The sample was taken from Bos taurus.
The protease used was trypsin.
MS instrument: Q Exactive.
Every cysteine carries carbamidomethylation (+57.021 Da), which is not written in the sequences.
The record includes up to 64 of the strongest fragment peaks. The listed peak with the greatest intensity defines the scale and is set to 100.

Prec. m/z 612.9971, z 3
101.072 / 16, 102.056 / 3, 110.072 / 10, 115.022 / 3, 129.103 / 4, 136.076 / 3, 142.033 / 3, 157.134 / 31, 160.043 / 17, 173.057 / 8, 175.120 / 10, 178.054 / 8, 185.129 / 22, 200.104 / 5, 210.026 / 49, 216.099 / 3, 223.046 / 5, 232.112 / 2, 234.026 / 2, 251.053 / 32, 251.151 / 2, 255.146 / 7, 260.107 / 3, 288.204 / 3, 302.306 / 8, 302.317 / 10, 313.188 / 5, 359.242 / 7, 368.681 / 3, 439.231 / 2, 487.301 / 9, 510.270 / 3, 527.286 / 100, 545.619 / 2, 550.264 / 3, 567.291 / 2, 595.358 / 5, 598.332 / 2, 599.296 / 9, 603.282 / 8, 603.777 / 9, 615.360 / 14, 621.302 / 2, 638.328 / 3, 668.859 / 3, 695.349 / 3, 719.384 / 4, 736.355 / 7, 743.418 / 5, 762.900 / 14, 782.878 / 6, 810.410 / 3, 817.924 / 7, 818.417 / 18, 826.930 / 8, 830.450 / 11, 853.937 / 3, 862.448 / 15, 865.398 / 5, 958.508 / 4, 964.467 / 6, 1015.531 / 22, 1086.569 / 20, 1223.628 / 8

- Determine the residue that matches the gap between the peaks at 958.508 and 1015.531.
  The spacing of 57.023 matches glycine (G), whose residue mass is 57.021.

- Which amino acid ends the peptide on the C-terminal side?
  R, arginine.

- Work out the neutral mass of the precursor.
  Mass (neutral) 1835.969 Da, computed as (m/z − 1.00728) × 3.

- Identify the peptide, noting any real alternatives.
  LAQSTLHAGQSQQQALR, probability 0.99

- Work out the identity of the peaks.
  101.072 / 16 [imm Q], 102.056 / 3 [n/a], 110.072 / 10 [imm H], 115.022 / 3 [n/a], 129.103 / 4 [n/a], 136.076 / 3 [n/a], 142.033 / 3 [n/a], 157.134 / 31 [a2], 160.043 / 17 [n/a], 173.057 / 8 [n/a], 175.120 / 10 [y1], 178.054 / 8 [n/a], 185.129 / 22 [b2], 200.104 / 5 [int. AQ], 210.026 / 49 [n/a], 216.099 / 3 [int. QS], 223.046 / 5 [n/a], 232.112 / 2 [n/a], 234.026 / 2 [n/a], 251.053 / 32 [n/a], 251.151 / 2 [int. LH], 255.146 / 7 [n/a], 260.107 / 3 [n/a], 288.204 / 3 [y2], 302.306 / 8 [n/a], 302.317 / 10 [n/a], 313.188 / 5 [b3], 359.242 / 7 [y3], 368.681 / 3 [n/a], 439.231 / 2 [int. STLH], 487.301 / 9 [y4], 510.270 / 3 [n/a], 527.286 / 100 [n/a], 545.619 / 2 [n/a], 550.264 / 3 [n/a], 567.291 / 2 [n/a], 595.358 / 5 [n/a], 598.332 / 2 [y5-NH3], 599.296 / 9 [n/a], 603.282 / 8 [n/a], 603.777 / 9 [n/a], 615.360 / 14 [y5], 621.302 / 2 [n/a], 638.328 / 3 [n/a], 668.859 / 3 [y12^2+], 695.349 / 3 [n/a], 719.384 / 4 [y13^2+], 736.355 / 7 [n/a], 743.418 / 5 [y6], 762.900 / 14 [y14^2+], 782.878 / 6 [n/a], 810.410 / 3 [n/a], 817.924 / 7 [y15-H2O^2+], 818.417 / 18 [y15-NH3^2+], 826.930 / 8 [y15^2+], 830.450 / 11 [y7], 853.937 / 3 [y16-NH3^2+], 862.448 / 15 [y16^2+], 865.398 / 5 [n/a], 958.508 / 4 [y8], 964.467 / 6 [n/a], 1015.531 / 22 [y9], 1086.569 / 20 [y10], 1223.628 / 8 [y11]

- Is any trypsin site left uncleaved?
  No missed sites.